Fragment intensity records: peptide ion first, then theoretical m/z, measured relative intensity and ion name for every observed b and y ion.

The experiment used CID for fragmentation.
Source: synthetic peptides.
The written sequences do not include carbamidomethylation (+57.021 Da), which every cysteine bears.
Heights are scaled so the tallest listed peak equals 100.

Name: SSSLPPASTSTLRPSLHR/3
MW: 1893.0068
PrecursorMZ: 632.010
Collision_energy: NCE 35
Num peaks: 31
213.135 1 y3^2
262.103 1 b3
305.177 1 y5^2
312.178 1 y2
375.187 5 b4
383.228 1 y6^2
425.262 1 y3
472.240 1 b5
490.293 1 y8^2
512.294 1 y4
569.293 1 b6
584.333 1 y10^2
609.347 1 y5
627.849 1 y11^2
640.330 1 b7
663.368 1 y12^2
711.894 4 y13^2
727.362 1 b8
735.383 1 b15^2
760.421 100 y14^2
765.448 1 y6
816.963 3 y15^2
828.410 1 b9
860.455 10 b17^2
860.479 10 y16^2
878.532 1 y7
903.995 1 y17^2
915.442 1 b10
979.580 1 y8
1016.490 1 b11
1254.691 1 y11

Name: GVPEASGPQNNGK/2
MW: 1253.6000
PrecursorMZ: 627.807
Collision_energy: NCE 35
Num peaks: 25
204.134 1 y2
254.150 1 b3
318.177 1 y3
357.680 1 y7^2
383.193 1 b4
432.220 1 y4
436.715 1 y9^2
454.230 2 b5
501.236 1 y10^2
541.262 7 b6
549.762 100 y11^2
560.279 1 y5
598.283 2 b7
599.297 1 y12^2
657.331 3 y6
695.336 1 b8
714.353 5 y7
801.385 4 y8
823.394 1 b9
872.422 2 y9
937.437 1 b10
1001.465 1 y10
1051.480 1 b11
1098.517 1 y11
1108.502 1 b12

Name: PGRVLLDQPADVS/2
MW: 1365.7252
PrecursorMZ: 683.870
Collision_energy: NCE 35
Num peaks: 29
205.118 1 y2
311.183 1 b3
318.713 1 b6^2
320.145 1 y3
376.227 1 b7^2
391.182 1 y4
410.251 1 b4
440.256 2 b8^2
488.235 17 y5
523.335 6 b5
524.301 6 b10^2
581.814 100 b11^2
606.833 1 y11^2
616.294 15 y6
631.349 49 b12^2
635.344 1 y12^2
636.419 8 b6
731.321 1 y7
751.446 32 b7
844.405 2 y8
879.505 36 b8
957.489 1 y9
976.557 1 b9
1047.595 4 b10
1056.557 1 y10
1162.621 5 b11
1212.658 1 y11
1261.690 1 b12
1269.680 1 y12

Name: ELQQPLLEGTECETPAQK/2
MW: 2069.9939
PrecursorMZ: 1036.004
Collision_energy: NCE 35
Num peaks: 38
346.208 1 y3
371.193 2 b3
443.261 34 y4
499.251 7 b4
532.240 1 y9^2
544.309 9 y5
560.751 1 y10^2
596.304 1 b5
625.272 1 y11^2
673.352 4 y6
681.814 2 y12^2
709.388 5 b6
738.356 1 y13^2
786.882 21 y14^2
822.472 15 b7
833.382 20 y7
850.912 15 y15^2
914.941 16 y16^2
951.515 30 b8
962.425 13 y8
971.483 2 y17^2
1008.536 6 b9
1063.472 9 y9
1109.584 5 b10
1120.494 87 y10
1238.626 6 b11
1249.536 57 y11
1362.621 29 y12
1398.657 2 b12
1475.705 4 y13
1527.700 7 b13
1572.757 100 y14
1628.747 23 b14
1700.816 6 y15
1725.800 1 b15
1796.837 2 b16
1828.875 1 y16
1924.896 2 b17

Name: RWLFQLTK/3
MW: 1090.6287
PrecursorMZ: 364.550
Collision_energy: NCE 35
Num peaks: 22
147.113 18 y1
172.097 1 b2^2
181.126 3 y3^2
228.640 5 b3^2
245.155 15 y4^2
248.160 17 y2
302.174 45 b4^2
318.689 32 y5^2
343.188 19 b2
361.245 1 y3
366.203 1 b5^2
375.231 2 y6^2
422.745 15 b6^2
456.272 90 b3
468.271 3 y7^2
473.269 8 b7^2
489.303 100 y4
603.340 27 b4
636.372 9 y5
731.399 5 b5
749.456 1 y6
844.483 1 b6

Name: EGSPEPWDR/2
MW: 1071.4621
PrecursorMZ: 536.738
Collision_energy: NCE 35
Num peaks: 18
175.119 2 y1
187.071 1 b2
274.103 6 b3
287.143 1 y4^2
290.146 5 y2
351.664 1 y5^2
400.190 37 y6^2
443.706 11 y7^2
472.217 1 y8^2
476.225 3 y3
500.199 6 b5
573.278 100 y4
597.251 1 b6
702.321 4 y5
799.373 26 y6
886.405 1 y7
898.358 1 b8
943.427 1 y8